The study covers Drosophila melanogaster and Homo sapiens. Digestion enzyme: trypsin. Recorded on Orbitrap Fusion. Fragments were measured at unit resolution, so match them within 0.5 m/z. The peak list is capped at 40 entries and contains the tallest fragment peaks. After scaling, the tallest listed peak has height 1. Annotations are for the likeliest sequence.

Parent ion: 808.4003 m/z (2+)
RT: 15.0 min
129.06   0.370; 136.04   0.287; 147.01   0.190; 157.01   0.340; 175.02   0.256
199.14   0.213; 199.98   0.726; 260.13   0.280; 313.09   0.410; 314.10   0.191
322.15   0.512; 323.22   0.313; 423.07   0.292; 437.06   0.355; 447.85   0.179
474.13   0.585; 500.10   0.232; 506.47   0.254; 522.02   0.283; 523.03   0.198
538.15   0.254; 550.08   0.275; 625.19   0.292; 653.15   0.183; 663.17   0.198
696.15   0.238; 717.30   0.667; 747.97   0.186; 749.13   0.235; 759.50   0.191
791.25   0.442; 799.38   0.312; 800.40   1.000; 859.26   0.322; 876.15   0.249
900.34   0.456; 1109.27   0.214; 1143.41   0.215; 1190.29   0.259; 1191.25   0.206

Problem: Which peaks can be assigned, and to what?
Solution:
129.06: y1-H2O
147.01: y1
199.98: b2
313.09: b3
538.15: y10^2
747.97: y7
799.38: precursor-H2O^2
876.15: y8
1190.29: y11
1191.25: y11 13C

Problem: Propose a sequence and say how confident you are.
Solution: AQLLDAQQQEDAASK (confidence 99%)

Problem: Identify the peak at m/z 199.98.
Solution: Identity of m/z 199.98: b2 - the first 2 residues (AQ), charge 1+.

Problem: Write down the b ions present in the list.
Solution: b2 and b3.

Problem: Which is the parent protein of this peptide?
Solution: EG:BACR25B3.9 protein (Klp3A, Q9XZ29, Drosophila melanogaster), residues 900 to 914.